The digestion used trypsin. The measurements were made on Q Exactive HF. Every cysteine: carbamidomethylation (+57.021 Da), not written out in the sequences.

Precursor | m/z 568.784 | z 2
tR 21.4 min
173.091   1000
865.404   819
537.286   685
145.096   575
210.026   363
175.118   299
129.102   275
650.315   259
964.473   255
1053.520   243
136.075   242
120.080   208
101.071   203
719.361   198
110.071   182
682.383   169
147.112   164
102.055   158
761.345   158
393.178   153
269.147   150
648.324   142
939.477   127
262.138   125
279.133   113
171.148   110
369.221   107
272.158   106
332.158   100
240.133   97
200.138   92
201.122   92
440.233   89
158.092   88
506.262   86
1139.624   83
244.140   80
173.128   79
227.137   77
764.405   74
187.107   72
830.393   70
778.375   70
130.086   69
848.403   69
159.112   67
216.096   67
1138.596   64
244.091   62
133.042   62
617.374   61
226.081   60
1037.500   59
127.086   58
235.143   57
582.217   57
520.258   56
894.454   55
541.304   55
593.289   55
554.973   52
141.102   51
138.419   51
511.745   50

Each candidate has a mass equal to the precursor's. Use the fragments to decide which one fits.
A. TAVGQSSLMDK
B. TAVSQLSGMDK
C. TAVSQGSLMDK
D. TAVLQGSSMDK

TAVSQGSLMDK, labeled C.

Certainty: 99%
Peak labels: 147.112 = y1, 262.138 = y2, 393.178 = y3, 506.262 = y4, 593.289 = y5, 650.315 = y6, 778.375 = y7, 865.404 = y8, 964.473 = y9, 173.091 = b2, 272.158 = b3, 129.102 = y1-H2O, 130.086 = y1-NH3, 761.345 = y7-NH3, 145.096 = a2, 101.071 = Q immonium